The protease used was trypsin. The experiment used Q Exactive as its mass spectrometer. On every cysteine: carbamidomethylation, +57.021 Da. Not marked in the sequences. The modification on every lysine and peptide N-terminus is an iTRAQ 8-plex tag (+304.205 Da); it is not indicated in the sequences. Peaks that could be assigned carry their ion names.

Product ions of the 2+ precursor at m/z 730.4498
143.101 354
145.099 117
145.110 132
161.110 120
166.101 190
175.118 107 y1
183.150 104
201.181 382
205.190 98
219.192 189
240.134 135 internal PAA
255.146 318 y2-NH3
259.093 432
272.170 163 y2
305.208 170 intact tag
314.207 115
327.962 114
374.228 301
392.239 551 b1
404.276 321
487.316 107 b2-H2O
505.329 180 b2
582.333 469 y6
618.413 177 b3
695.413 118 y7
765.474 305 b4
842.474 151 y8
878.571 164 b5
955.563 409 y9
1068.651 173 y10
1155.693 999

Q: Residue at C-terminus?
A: Arginine, written R.

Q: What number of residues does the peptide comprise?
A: The peptide is 11 residues long.

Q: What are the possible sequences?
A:
1) SILFIPAAAPR - 99%